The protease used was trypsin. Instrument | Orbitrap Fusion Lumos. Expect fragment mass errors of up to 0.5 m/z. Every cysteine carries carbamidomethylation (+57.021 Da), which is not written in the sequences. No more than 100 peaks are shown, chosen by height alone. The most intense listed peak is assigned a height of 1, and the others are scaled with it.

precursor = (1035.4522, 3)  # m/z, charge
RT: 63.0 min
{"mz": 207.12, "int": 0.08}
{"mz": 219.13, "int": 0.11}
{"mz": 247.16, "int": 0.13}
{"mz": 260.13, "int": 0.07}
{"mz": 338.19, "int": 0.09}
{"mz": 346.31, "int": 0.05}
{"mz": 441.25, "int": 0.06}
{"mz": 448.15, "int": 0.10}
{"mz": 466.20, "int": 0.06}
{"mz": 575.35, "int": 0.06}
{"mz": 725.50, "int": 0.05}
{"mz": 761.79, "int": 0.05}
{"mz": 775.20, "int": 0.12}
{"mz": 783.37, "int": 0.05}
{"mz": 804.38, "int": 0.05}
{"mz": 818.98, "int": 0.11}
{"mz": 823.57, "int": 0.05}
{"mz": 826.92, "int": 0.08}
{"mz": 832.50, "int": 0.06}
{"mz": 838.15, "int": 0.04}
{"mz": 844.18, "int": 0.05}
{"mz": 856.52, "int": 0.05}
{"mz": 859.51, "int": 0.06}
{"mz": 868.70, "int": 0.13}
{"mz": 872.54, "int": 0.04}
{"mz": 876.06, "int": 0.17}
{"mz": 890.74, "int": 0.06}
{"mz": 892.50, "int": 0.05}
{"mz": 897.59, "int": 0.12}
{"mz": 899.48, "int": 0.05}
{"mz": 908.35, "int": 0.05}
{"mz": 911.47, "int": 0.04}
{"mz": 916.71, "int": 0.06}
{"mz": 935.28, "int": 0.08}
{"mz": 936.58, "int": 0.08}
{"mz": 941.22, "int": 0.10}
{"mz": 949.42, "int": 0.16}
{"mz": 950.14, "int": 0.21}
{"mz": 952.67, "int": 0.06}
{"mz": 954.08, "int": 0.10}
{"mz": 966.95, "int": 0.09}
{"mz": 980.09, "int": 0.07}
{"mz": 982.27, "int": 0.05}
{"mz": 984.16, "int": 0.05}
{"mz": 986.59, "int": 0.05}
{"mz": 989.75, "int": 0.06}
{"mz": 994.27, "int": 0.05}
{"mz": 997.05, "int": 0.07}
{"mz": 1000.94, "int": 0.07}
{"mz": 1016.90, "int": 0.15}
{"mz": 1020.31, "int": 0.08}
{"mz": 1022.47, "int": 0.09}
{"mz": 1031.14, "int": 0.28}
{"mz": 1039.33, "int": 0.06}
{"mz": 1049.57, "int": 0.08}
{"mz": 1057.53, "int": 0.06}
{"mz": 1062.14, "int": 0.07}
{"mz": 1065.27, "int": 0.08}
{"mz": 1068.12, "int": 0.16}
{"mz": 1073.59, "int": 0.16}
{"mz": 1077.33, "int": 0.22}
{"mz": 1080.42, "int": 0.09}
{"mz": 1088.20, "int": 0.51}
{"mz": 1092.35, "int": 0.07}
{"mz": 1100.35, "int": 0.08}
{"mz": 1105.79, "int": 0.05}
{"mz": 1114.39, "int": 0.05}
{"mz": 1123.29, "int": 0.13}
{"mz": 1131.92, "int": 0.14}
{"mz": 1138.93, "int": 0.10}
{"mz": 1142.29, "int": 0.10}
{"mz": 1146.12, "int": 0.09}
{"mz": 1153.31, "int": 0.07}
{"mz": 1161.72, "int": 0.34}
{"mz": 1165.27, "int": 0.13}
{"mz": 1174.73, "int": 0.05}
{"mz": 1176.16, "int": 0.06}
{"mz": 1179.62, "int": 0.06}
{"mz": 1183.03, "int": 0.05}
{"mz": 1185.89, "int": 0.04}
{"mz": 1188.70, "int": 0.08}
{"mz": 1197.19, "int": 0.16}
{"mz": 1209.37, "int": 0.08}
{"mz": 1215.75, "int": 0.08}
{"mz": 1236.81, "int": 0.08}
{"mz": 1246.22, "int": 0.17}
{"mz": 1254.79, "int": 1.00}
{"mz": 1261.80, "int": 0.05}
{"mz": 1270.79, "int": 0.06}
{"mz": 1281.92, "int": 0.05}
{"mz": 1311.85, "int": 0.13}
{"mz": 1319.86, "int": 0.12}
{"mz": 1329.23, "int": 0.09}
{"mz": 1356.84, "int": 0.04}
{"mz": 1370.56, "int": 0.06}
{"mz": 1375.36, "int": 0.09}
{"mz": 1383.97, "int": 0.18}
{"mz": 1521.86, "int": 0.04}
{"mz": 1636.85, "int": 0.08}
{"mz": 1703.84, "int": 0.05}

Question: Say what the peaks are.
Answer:
- 207.12: y2
- 338.19: y3
- 466.20: y4
- 783.37: y7
- 247.16: b2
- 346.31: b3
- 892.50: b8
- 1521.86: b14
- 1636.85: b15
- 818.98: b15^2+
- 876.06: b16^2+
- 949.42: b17^2+
- 1031.14: b18^2+
- 1088.20: b19^2+
- 1161.72: b20^2+
- 1197.19: b21^2+
- 1254.79: b22^2+
- 1383.97: b24^2+
- 966.95: b25^3+
- 448.15: y4-H2O
- 1375.36: b24-H2O^2+
- 219.13: a2

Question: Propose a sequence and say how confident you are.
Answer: VFVSEDKSSASREVDNFYNFADMQMGM (very high)

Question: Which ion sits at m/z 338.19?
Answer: mz=338.19; ion=y3; description=the last 3 residues (MGM), charge 1+

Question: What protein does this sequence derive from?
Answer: Protein XRP2 (RP2, A0A6J0TZH8), residues 336 to 362.